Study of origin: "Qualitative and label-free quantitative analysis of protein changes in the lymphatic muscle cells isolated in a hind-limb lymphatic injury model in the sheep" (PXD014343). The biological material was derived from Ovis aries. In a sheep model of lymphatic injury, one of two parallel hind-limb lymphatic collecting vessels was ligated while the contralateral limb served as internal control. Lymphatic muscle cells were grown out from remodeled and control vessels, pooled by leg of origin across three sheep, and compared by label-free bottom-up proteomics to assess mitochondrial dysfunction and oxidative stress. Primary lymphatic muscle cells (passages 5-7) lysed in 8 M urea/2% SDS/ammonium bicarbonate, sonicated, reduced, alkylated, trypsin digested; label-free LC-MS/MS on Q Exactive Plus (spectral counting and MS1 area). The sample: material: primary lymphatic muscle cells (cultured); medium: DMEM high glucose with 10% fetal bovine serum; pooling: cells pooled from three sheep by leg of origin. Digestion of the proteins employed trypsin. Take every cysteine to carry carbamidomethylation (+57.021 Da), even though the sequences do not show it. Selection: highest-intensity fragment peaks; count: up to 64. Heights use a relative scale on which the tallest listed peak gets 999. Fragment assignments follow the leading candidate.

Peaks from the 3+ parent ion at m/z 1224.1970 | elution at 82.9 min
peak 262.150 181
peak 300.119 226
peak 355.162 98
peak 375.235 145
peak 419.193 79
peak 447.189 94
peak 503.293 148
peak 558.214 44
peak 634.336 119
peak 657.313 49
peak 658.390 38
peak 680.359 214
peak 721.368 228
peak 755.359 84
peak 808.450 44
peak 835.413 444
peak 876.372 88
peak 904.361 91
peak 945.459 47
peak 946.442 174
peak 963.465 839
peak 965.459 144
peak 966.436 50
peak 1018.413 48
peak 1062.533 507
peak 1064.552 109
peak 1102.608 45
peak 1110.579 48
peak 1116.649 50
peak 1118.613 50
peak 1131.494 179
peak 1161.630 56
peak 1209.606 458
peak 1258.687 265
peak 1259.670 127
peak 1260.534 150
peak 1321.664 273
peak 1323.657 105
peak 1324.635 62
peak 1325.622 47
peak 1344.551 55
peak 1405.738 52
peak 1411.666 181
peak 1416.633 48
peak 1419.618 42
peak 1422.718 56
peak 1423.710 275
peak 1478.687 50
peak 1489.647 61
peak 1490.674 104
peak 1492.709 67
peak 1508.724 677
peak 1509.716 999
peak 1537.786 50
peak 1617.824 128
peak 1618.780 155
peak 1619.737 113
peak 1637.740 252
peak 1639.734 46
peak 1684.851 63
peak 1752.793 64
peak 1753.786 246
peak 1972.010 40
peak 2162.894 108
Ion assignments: y(2) (262.150); y(3) (375.235); y(4) (503.293); y(5) (634.336); y(6) (721.368); y(7) (835.413); y(8) (963.465); y(9) (1062.533); y(10) (1209.606); y(11) (1324.635); y(12) (1411.666); y(13) (1508.724); y(14) (1637.740); y(15) (1752.793); b(7) (904.361); b(8) (1018.413); b(9) (1131.494); b(10) (1260.534); b(12) (1489.647); b(18) (2162.894); y(8)-18 (945.459); y(8)-17 (946.442); y(14)-18 (1619.737); b(11)-17 (1344.551); a(7) (876.372); internal-PSD (300.119); internal-PSDF (447.189); y(13) isotope (1509.716)
Best hit: GGYYYYHNLETQEGGWDEPSDFVQNSMQLSR
Certainty: 99%
Modifications: none
Intensity explained: 66%
Cleavages seen: 19 of 30
Source protein: IQ motif containing GTPase activating protein 1 (IQGAP1, A0AC11C1R8)
Measured neutral mass: 3669.569 Da